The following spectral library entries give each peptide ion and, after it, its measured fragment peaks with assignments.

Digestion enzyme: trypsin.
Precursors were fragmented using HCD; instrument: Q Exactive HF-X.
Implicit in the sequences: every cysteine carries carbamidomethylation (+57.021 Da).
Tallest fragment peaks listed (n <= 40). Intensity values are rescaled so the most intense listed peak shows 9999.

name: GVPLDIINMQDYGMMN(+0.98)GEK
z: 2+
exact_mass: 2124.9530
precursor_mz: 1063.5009
ms2:
  - [129.104, 1547, "a_2"]
  - [147.115, 1016, "y_1"]
  - [183.152, 2251, "int(PL-28)"]
  - [211.147, 1570, "int(PL)"]
  - [254.153, 1262, "b_3"]
  - [295.115, 921]
  - [300.160, 864]
  - [326.175, 9999, "int(PLD)"]
  - [333.181, 2093, "y_3"]
  - [411.265, 2667]
  - [439.261, 5490, "int(PLDI)"]
  - [448.209, 4069, "y_4"]
  - [482.266, 752, "b_5"]
  - [496.284, 777]
  - [524.350, 757]
  - [552.347, 1825, "int(PLDII)"]
  - [555.248, 918]
  - [579.251, 1868, "y_5"]
  - [595.352, 1625, "b_6"]
  - [649.365, 709]
  - [666.393, 845, "int(PLDIIN)"]
  - [668.330, 804]
  - [686.346, 977]
  - [703.378, 800]
  - [767.315, 2088, "y_7"]
  - [799.432, 789]
  - [930.376, 1797, "y_8"]
  - [981.478, 1010]
  - [985.452, 2358, "y_17(2+)"]
  - [1045.395, 1660]
  - [1082.525, 1158]
  - [1156.443, 1047, "y_10-17"]
  - [1173.470, 1861, "y_10"]
  - [1213.567, 1602]
  - [1304.510, 1869, "y_11"]
  - [1326.650, 1766]
  - [1362.671, 1154]
  - [1418.556, 4168, "y_12"]
  - [1531.644, 2502, "y_13"]
  - [1759.760, 812, "y_15"]
Posterior probability: 99%

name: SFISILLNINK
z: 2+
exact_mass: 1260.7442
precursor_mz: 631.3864
ms2:
  - [104.055, 928]
  - [120.083, 1660, "immonium F"]
  - [129.104, 1132, "y_1-18"]
  - [147.114, 726, "y_1"]
  - [173.131, 649, "int(IS-28)"]
  - [201.126, 1291, "int(IS)"]
  - [207.115, 9999, "a_2"]
  - [215.142, 8905]
  - [228.138, 887, "int(LN)"]
  - [235.110, 7680, "b_2"]
  - [261.160, 1846, "y_2"]
  - [296.200, 592, "int(ISI-18)"]
  - [300.913, 821]
  - [300.958, 902]
  - [314.212, 871, "int(ISI)"]
  - [341.221, 975, "int(LLN)"]
  - [346.184, 770]
  - [348.151, 532]
  - [348.196, 965, "b_3"]
  - [374.245, 883, "y_3"]
  - [399.207, 520]
  - [417.219, 2580, "b_4-18"]
  - [427.293, 518, "int(ISIL)"]
  - [435.228, 666, "b_4"]
  - [455.279, 528]
  - [488.288, 2234, "y_4"]
  - [512.293, 507]
  - [530.304, 1014, "b_5-18"]
  - [541.339, 543]
  - [592.338, 1231]
  - [601.374, 2558, "y_5"]
  - [654.423, 659]
  - [714.459, 3925, "y_6"]
  - [802.475, 1093]
  - [827.547, 1654, "y_7"]
  - [914.578, 5717, "y_8"]
  - [916.560, 594]
  - [1027.663, 2131, "y_9"]
  - [1046.605, 857]
  - [1047.596, 550]
Posterior probability: 99%

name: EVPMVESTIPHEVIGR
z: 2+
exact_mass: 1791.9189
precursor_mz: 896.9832
ms2:
  - [153.104, 418]
  - [185.167, 1244, "int(VI-28)"]
  - [201.108, 1111, "int(PM-28)"]
  - [201.126, 1257, "a_2"]
  - [213.162, 1886, "int(VI)"]
  - [229.102, 2619, "int(PM)"]
  - [229.121, 407, "b_2"]
  - [232.143, 1034, "y_2"]
  - [300.178, 530]
  - [308.164, 482, "b_3-18"]
  - [326.177, 547, "b_3"]
  - [328.173, 2228, "int(VPM)"]
  - [345.230, 619, "y_3"]
  - [439.207, 432, "b_4-18"]
  - [444.298, 685, "y_4"]
  - [457.217, 2986, "b_4"]
  - [502.281, 475]
  - [544.250, 565, "int(PMVES)"]
  - [556.287, 500, "b_5"]
  - [609.277, 614]
  - [627.288, 1088]
  - [645.299, 499, "int(PMVEST)"]
  - [665.345, 422]
  - [668.874, 709, "y_12(2+)"]
  - [740.374, 1099]
  - [773.916, 504, "y_14-18(2+)"]
  - [782.921, 7118, "y_14(2+)"]
  - [807.457, 9999, "y_7"]
  - [913.465, 547]
  - [914.465, 654]
  - [920.542, 1274, "y_8"]
  - [1021.592, 1316, "y_9"]
  - [1077.531, 590]
  - [1108.624, 2425, "y_10"]
  - [1177.577, 454]
  - [1178.582, 807]
  - [1237.669, 3095, "y_11"]
  - [1336.739, 1378, "y_12"]
  - [1480.693, 1074]
  - [1564.837, 747, "y_14"]
Posterior probability: 99%

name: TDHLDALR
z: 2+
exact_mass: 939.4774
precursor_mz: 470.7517
ms2:
  - [110.073, 7275, "immonium H"]
  - [120.083, 990]
  - [129.104, 1904]
  - [136.078, 1052]
  - [147.115, 1100]
  - [156.079, 1079]
  - [157.136, 958]
  - [158.094, 723, "y_1-17"]
  - [169.136, 529]
  - [171.079, 843]
  - [171.151, 4082]
  - [175.121, 3388, "y_1"]
  - [189.089, 691, "a_2"]
  - [199.147, 2883]
  - [201.126, 1117, "int(LD-28)"]
  - [217.085, 644, "b_2"]
  - [223.158, 1350, "int(HL-28)"]
  - [229.121, 708, "int(LD)"]
  - [251.153, 1362, "int(HL)"]
  - [253.096, 1296, "int(DH)"]
  - [270.185, 1791]
  - [288.207, 560, "y_2"]
  - [336.134, 1694, "b_3-18"]
  - [354.145, 3581, "b_3"]
  - [359.245, 3379, "y_3"]
  - [362.713, 9999, "y_6(2+)"]
  - [390.215, 647]
  - [411.225, 657, "y_7-18(2+)"]
  - [420.228, 2040, "y_7(2+)"]
  - [461.747, 2054, "prec-18(2+)"]
  - [474.273, 6796, "y_4"]
  - [531.359, 743]
  - [560.322, 4094]
  - [587.359, 7612, "y_5"]
  - [673.409, 1710]
  - [694.425, 761]
  - [712.377, 532]
  - [724.420, 1985, "y_6"]
  - [744.445, 6054]
  - [843.502, 763]
Posterior probability: 99%